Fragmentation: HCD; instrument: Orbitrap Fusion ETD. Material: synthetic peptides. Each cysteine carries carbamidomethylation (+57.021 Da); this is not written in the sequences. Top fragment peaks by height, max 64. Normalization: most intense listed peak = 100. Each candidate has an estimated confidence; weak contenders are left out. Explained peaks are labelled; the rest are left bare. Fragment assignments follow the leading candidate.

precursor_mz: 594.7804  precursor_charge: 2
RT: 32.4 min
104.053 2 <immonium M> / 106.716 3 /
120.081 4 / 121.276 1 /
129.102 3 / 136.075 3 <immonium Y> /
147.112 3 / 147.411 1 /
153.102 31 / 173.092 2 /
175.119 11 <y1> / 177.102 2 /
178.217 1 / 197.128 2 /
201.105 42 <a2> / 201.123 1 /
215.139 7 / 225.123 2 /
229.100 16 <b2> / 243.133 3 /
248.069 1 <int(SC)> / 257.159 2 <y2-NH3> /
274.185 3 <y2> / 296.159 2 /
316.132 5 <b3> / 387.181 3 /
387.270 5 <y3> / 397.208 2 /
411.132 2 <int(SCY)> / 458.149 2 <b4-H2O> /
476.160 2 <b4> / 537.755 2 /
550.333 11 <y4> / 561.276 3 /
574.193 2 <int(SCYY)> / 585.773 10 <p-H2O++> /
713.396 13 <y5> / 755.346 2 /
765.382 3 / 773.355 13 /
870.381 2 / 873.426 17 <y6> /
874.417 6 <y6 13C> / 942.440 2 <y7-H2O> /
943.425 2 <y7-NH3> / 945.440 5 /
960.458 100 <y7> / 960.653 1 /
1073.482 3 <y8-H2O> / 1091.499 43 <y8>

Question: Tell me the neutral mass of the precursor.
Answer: 1187.546 Da, i.e. (m/z − 1.00728) × 2.

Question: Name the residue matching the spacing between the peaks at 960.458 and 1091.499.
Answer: The step is 131.041; methionine (M) has residue mass 131.040 and matches it.

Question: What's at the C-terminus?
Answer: Arginine, written R.

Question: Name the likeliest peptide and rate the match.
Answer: {"PMSCYYIVR": "99%"}

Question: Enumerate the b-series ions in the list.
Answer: b2, b3 and b4.

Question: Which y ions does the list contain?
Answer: y1, y2, y3, y4, y5, y6, y7 and y8.

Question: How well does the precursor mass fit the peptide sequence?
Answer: The theoretical value, m/z 594.7806, yields a relative error of -0.4 ppm.

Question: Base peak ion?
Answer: For m/z 960.458, the assignment is y7: the last 7 residues (SCYYIVR), charge 1+.